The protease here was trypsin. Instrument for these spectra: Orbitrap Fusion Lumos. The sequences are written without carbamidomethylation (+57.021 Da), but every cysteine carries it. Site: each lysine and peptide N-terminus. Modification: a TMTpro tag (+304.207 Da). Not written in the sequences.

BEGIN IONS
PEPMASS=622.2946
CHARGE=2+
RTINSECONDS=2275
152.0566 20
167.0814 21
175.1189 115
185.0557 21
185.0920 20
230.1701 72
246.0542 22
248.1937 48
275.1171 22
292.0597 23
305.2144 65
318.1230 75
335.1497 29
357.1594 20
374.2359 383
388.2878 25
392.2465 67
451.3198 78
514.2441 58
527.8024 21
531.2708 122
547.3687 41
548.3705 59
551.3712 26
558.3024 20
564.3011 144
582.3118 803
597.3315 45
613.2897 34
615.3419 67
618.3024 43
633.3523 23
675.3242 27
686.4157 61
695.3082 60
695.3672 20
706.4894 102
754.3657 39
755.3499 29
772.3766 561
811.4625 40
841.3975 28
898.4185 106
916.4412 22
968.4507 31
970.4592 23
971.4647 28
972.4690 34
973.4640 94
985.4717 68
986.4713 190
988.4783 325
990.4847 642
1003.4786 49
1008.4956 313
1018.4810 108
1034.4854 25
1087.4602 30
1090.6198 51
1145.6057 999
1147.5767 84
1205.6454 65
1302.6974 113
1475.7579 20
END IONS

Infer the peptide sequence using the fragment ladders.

Precursor record: m/z 622.2946 | charge 2+ | neutral mass 1242.575 Da.

From the C-terminus, the y series, with water plus one proton (19.018) as its origin:
y1 175.1189: +156.1011 = R
y2 335.1497: +160.0308 = C(+57.02)
y4 531.2708: +196.1211 = a gap that may be P + V (this step gives no order)
y5 618.3024: +87.0316 = S
y6 675.3242: +57.0218 = G
y7 772.3766: +97.0524 = P
Going from the last y ion to the whole peptide (MH+): 471.21 = S(+79.97) with the terminal +304.21

That gives S[+79.9663]PGS{196.1211}CR; these steps do not settle the rest.

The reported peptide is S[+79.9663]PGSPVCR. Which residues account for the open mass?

196.1211 = PV (calculated 196.121)
The peptide's calculated mass is 1242.575 Da.

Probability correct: 99%
Assigned peaks: 175.12 y1, 305.21 intact tag, 318.12 y2-NH3, 335.15 y2, 514.24 y4-NH3, 531.27 y4, 613.29 p-H2O++, 615.34 b4-H3PO4, 618.30 y5, 675.32 y6, 695.31 b4-H2O, 754.37 y7-H2O, 755.35 y7-NH3, 772.38 y7, 811.46 b6-H3PO4